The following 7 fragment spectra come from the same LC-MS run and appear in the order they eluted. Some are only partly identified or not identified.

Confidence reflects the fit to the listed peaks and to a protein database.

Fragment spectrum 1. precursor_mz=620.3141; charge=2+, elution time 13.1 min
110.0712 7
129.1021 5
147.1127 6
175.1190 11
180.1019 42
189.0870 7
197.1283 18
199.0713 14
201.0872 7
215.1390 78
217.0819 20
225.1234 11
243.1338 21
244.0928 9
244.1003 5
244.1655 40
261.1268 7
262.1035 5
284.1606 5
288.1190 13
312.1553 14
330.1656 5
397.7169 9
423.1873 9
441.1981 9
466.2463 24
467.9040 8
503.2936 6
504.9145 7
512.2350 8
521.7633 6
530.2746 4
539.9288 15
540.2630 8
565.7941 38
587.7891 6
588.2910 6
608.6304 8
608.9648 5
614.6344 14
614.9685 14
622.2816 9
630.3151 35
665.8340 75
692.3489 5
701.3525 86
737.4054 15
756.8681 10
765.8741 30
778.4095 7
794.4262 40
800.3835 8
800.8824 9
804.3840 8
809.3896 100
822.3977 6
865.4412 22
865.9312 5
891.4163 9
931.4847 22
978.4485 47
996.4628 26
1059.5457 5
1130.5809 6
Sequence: SSSISSFK[+57.0215]DPK
Match confidence: 35%
Fragment matches: y1 (147.1127); y2 (244.1655); y6 (778.4095); y7 (865.4412); b3 (262.1035); b9 (996.4628); y1-H2O (129.1021); b3-H2O (244.0928); b9-H2O (978.4485)

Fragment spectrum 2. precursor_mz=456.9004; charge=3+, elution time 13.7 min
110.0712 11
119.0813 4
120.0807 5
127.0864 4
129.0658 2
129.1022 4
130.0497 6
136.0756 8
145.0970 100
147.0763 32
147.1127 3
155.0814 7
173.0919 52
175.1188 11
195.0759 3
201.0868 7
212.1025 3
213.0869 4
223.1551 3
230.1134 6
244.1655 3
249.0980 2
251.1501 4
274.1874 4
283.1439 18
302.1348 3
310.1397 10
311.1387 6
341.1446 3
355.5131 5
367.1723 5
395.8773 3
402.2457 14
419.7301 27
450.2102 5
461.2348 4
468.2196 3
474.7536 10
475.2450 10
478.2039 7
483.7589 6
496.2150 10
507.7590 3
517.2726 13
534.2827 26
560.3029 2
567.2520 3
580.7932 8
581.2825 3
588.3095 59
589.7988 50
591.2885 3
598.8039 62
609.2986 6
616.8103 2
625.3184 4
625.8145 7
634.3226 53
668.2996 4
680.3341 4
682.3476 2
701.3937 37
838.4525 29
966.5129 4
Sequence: TAETQHIADQVR
Match confidence: 99%
Fragment matches: y1 (175.1188); y2 (274.1874); y3 (402.2457); y4 (517.2726); y5 (588.3095); y6 (701.3937); y7 (838.4525); y7²⁺ (419.7301); y8 (966.5129); y8²⁺ (483.7589); y9²⁺ (534.2827); y10²⁺ (598.8039); y11²⁺ (634.3226); b2 (173.0919); b3 (302.1348); b6 (668.2996); y8-H2O²⁺ (474.7536); y8-NH3²⁺ (475.2450); y10-H2O²⁺ (589.7988); y11-H2O²⁺ (625.3184); y11-NH3²⁺ (625.8145); b2-H2O (155.0814); a2 (145.0970); internal AE (201.0868); internal TQ-H2O (212.1025); internal HI-CO (223.1551); internal TQ (230.1134); internal HI (251.1501); internal TQH (367.1723); internal ETQH (496.2150); imm. H (110.0712)

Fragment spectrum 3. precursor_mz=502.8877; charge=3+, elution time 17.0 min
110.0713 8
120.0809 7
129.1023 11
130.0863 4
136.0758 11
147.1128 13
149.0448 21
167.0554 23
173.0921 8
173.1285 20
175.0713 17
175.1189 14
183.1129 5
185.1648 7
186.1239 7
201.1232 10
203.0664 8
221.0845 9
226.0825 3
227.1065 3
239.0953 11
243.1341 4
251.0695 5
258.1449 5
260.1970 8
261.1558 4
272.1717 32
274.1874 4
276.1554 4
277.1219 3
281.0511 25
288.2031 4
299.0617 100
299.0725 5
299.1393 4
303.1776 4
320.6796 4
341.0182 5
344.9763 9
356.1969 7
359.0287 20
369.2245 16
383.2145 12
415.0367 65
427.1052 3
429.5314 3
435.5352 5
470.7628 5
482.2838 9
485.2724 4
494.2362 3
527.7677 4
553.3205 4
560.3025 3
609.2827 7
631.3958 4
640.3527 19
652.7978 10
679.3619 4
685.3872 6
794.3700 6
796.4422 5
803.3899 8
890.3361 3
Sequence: DSSM[+31.9898]EEGVSAVAHR
Match confidence: 90%
Fragment matches: y1 (175.1189); y3 (383.2145); y4 (482.2838); y5 (553.3205); y6 (640.3527); y6²⁺ (320.6796); y8 (796.4422); y10²⁺ (527.7677); y11²⁺ (609.2827); y12²⁺ (652.7978); y12³⁺ (435.5352); b2 (203.0664); a2 (175.0713); imm. H (110.0713)

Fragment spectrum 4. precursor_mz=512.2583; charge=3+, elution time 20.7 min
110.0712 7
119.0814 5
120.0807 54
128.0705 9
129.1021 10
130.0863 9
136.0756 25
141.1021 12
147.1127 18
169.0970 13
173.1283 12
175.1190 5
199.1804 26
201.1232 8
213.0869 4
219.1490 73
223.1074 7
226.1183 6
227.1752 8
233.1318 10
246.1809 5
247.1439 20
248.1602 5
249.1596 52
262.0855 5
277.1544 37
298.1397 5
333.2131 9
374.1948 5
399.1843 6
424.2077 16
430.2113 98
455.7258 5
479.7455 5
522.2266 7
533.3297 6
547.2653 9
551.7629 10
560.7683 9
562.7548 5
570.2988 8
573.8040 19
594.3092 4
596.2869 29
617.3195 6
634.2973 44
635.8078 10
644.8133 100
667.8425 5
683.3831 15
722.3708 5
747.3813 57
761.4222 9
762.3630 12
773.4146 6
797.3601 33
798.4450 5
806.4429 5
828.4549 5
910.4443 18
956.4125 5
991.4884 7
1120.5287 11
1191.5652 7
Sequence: FVPAEM[+31.9898]GTHTVSVK
Match confidence: 90%
Fragment matches: y1 (147.1127); y2 (246.1809); y3 (333.2131); y5 (533.3297); y8 (828.4549); y9 (991.4884); y10 (1120.5287); y10²⁺ (560.7683); y11 (1191.5652); y11²⁺ (596.2869); y12²⁺ (644.8133); y12³⁺ (430.2113); b2 (247.1439); y1-H2O (129.1021); y1-NH3 (130.0863); y10-H2O²⁺ (551.7629); y12-H2O²⁺ (635.8078); a2 (219.1490); internal PAE (298.1397); imm. H (110.0712); imm. F (120.0807)

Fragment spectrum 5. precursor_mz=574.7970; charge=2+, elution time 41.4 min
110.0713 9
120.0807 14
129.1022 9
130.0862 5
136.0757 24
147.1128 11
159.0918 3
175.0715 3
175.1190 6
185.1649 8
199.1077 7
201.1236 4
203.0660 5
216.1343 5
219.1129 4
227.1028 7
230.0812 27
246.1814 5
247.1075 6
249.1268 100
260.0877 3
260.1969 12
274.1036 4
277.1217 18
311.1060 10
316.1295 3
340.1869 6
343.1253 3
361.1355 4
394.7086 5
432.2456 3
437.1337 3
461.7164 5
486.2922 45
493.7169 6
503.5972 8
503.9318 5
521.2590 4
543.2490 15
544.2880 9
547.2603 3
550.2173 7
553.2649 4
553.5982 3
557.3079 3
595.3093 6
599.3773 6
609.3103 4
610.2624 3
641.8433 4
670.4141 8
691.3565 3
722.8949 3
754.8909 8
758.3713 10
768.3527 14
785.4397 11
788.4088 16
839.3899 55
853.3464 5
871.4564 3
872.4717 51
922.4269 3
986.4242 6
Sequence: M[+31.9898]ISDAIPELK
Match confidence: 85%
Fragment matches: y1 (147.1128); y2 (260.1969); y4 (486.2922); y5 (599.3773); y6 (670.4141); y7 (785.4397); y8 (872.4717); b2 (277.1217); b5 (550.2173); y1-H2O (129.1022); y1-NH3 (130.0862); a2 (249.1268); internal SD-CO (175.0715); internal PE-CO (199.1077); internal IS (201.1236); internal SD (203.0660); internal PE (227.1028); internal SDA (274.1036); internal IPE (340.1869)

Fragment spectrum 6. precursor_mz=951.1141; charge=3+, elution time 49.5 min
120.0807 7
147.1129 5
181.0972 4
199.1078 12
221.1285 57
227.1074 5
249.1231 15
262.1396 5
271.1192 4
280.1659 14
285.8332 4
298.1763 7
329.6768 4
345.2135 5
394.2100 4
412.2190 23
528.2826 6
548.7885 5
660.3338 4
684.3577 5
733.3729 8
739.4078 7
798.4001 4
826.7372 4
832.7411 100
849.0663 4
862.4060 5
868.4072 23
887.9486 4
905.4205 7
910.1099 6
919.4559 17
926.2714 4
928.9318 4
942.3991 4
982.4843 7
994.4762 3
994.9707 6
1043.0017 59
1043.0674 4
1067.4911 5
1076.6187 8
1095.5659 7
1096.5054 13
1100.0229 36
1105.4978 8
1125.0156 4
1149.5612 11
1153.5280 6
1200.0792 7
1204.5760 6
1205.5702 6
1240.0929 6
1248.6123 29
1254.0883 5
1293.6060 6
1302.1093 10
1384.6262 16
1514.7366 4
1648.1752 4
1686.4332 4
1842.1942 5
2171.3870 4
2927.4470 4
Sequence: TFPTVNP[+15.9949]STGEVIC[+57.0215]QVAEGDKEDVDK
Match confidence: 35%
Fragment matches: y1 (147.1129); y2 (262.1396); y6 (733.3729); y8 (905.4205); y10 (1105.4978); y11 (1204.5760); y20²⁺ (1096.5054); y21²⁺ (1153.5280); y24²⁺ (1302.1093); y24³⁺ (868.4072); b2 (249.1231); b6 (660.3338); y24-NH3²⁺ (1293.6060); b5-H2O (528.2826); a2 (221.1285); internal PTV-H2O (280.1659); internal PTV (298.1763); internal PTVN (412.2190); imm. F (120.0807); y11 isotope (1205.5702)

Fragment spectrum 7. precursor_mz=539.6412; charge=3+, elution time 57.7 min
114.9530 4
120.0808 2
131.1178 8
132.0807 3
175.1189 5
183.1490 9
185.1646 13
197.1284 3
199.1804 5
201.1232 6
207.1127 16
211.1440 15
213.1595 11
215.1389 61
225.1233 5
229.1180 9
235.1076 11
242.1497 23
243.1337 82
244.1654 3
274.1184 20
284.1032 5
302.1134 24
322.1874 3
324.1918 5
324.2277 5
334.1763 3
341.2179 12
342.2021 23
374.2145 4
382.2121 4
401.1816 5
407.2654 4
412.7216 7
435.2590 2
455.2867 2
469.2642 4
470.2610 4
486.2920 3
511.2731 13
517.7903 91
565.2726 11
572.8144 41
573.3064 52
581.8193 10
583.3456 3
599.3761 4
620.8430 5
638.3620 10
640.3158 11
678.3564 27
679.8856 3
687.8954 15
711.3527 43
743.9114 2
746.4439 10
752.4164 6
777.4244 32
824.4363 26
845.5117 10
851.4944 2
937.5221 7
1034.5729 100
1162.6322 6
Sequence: IEVLQPLIAEHQAR
Match confidence: 99%
Fragment matches: y1 (175.1189); y3 (374.2145); y4 (511.2731); y5 (640.3158); y6 (711.3527); y7 (824.4363); y7²⁺ (412.7216); y8 (937.5221); y8²⁺ (469.2642); y9 (1034.5729); y9²⁺ (517.7903); y10 (1162.6322); y10²⁺ (581.8193); y11²⁺ (638.3620); y12²⁺ (687.8954); y13²⁺ (752.4164); b2 (243.1337); b3 (342.2021); b4 (455.2867); b5 (583.3456); y10-H2O²⁺ (572.8144); y10-NH3²⁺ (573.3064); b2-H2O (225.1233); b3-H2O (324.1918); a2 (215.1389); internal PL-CO (183.1490); internal VL-CO (185.1646); internal EV-CO (201.1232); internal PL (211.1440); internal VL (213.1595); internal EV (229.1180); internal LQ (242.1497); internal PLI (324.2277); internal VLQ (341.2179); internal EVLQ (470.2610)

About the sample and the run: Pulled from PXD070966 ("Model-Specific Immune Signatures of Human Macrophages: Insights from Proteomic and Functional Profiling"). The sample analysed here came from Homo sapiens. The sample: material: PBMC-derived macrophages; treatment: IFN-gamma; dose: 10 ng/mL; time: 48 h; medium: RPMI-1640 with 5% human serum and M-CSF. The protease here was trypsin. Instrument and fragmentation method: Orbitrap Exploris 480, HCD.